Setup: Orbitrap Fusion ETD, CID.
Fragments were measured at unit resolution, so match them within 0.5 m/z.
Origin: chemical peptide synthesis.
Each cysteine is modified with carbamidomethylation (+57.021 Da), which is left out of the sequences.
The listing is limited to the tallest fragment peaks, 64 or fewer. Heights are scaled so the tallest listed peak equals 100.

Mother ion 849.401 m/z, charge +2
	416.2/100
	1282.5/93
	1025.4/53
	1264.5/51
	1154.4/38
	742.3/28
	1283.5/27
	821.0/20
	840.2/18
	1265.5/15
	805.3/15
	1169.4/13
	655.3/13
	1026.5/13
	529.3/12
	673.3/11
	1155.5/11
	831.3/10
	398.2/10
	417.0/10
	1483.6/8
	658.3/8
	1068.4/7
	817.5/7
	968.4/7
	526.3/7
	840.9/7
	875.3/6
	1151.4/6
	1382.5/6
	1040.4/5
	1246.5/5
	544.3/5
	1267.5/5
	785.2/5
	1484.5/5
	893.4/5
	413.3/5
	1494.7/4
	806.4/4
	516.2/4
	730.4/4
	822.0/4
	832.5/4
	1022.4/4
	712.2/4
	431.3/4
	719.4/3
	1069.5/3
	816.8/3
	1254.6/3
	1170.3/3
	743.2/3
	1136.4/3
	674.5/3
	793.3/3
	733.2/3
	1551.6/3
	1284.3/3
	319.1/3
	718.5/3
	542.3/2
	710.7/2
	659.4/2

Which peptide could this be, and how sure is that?
ITTDIEGYM(ox)ELPDGK (prob. 0.99)

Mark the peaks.
y3 (319.1); y4 (416.2); y5 (529.3); y6 (658.3); y7 (805.3); y8 (968.4); y9 (1025.4); y10 (1154.4); y11 (1267.5); y12 (1382.5); y13 (1483.6); y13++ (742.3); b4 (431.3); b5 (544.3); b6 (673.3); b7 (730.4); b8 (893.4); b9 (1040.4); b10 (1169.4); b11 (1282.5); b13 (1494.7); b14 (1551.6); y4-H2O (398.2); y10-H2O (1136.4); b4-H2O (413.3); b5-H2O (526.3); b6-H2O (655.3); b7-H2O (712.2); b8-H2O (875.3); b9-H2O (1022.4); b10-H2O (1151.4); b11-H2O (1264.5); a5 (516.2); a11 (1254.6); prec-H2O++ (840.2); y4 M+1 (417.0); y6 M+1 (659.4); b6 M+1 (674.5); y7 M+1 (806.4); y9 M+1 (1026.5); y10 M+1 (1155.5); b10 M+1 (1170.3); b11-H2O M+1 (1265.5); b11 M+1 (1283.5); y13 M+1 (1484.5)

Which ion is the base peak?
m/z 416.2, ion y4, the last 4 residues (PDGK), charge 1+.

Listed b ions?
b4, b5, b6, b7, b8, b9, b10, b11, b13 and b14.

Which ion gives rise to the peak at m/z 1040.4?
Assignment for m/z 1040.4: b9, i.e. the first 9 residues (ITTDIEGYM), charge 1+.

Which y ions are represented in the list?
y3, y4, y5, y6, y7, y8, y9, y10, y11, y12 and y13.